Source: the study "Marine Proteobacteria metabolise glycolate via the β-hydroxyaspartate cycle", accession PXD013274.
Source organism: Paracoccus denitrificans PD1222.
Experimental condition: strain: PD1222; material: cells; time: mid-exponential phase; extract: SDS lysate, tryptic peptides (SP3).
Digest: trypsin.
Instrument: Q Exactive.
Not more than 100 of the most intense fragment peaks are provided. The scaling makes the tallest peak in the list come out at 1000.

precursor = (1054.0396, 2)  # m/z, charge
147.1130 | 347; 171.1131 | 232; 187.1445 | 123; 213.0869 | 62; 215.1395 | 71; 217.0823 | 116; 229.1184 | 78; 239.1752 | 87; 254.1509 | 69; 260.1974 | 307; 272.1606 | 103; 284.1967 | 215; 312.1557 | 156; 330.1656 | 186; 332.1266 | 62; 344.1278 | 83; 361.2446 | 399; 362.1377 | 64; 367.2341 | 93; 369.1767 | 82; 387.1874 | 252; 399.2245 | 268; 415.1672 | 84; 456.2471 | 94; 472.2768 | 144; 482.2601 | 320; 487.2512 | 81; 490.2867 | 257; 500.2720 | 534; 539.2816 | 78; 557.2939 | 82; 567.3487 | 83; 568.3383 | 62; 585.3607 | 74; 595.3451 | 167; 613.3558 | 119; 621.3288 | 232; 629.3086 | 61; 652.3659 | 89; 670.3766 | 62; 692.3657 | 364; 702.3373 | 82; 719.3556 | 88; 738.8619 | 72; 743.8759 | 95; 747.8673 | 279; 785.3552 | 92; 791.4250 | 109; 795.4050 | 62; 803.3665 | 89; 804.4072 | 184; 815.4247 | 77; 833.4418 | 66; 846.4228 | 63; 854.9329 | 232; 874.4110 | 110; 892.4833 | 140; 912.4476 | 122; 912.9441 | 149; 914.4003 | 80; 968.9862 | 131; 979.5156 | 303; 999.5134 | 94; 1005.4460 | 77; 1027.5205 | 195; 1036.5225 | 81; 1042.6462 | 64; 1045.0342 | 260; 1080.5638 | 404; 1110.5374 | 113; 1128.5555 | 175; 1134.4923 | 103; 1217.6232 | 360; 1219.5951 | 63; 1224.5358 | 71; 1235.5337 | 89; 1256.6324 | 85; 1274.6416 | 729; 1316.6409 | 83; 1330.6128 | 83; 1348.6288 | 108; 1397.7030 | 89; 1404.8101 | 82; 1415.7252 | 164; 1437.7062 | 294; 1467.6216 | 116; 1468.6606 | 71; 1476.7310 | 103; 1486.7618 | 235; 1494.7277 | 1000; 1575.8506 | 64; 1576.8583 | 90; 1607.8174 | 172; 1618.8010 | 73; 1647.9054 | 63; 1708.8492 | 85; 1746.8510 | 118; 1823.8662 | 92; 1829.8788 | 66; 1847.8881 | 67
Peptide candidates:
- GLLDTIGYGHTSTVAMETIK	99%
Theoretical neutral mass: 2106.0667 Da
Precursor mass error: -1.0 ppm
Bonds covered: 18 of 19
Protein match: ABC polyamine transporter, periplasmic substrate-binding protein (Pden_4502, A1BAM2)
Residues: 300-319
Organism: Paracoccus denitrificans
Precursor neutral mass: 2106.065 Da
Marked peaks: 147.1130 -> y1; 171.1131 -> b2; 187.1445 -> int. TI-CO; 215.1395 -> int. TI; 217.0823 -> int. DT; 229.1184 -> int. LD; 254.1509 -> int. TIG-H2O; 260.1974 -> y2; 272.1606 -> int. TIG; 284.1967 -> b3; 312.1557 -> int. LDT-H2O; 330.1656 -> int. LDT; 332.1266 -> int. AME; 344.1278 -> int. MET-H2O; 361.2446 -> y3; 362.1377 -> int. MET; 387.1874 -> int. DTIG; 399.2245 -> b4; 472.2768 -> y4-H2O; 482.2601 -> b5-H2O; 490.2867 -> y4; 500.2720 -> b5; 585.3607 -> a6; 595.3451 -> b6-H2O; 613.3558 -> b6; 621.3288 -> y5; 629.3086 -> y12-NH3²⁺; 652.3659 -> b7-H2O; 670.3766 -> b7; 692.3657 -> y6; 719.3556 -> y13²⁺; 738.8619 -> y14-H2O²⁺; 743.8759 -> b15²⁺; 747.8673 -> y14²⁺; 795.4050 -> y15-H2O²⁺; 804.4072 -> y15²⁺; 815.4247 -> b8-H2O; 833.4418 -> b8; 846.4228 -> y16-NH3²⁺; 854.9329 -> y16²⁺; 892.4833 -> y8; 912.4476 -> y17²⁺; 912.9441 -> y17²⁺+i; 968.9862 -> y18²⁺; 979.5156 -> y9; 1027.5205 -> b10; 1045.0342 -> precursor-H2O²⁺; 1080.5638 -> y10; 1217.6232 -> y11; 1256.6324 -> y12-H2O; 1274.6416 -> y12; 1316.6409 -> b13; 1397.7030 -> b14-H2O; 1415.7252 -> b14; 1437.7062 -> y13; 1476.7310 -> y14-H2O; 1486.7618 -> b15; 1494.7277 -> y14; 1607.8174 -> y15; 1708.8492 -> y16; 1746.8510 -> b17; 1829.8788 -> b18-H2O; 1847.8881 -> b18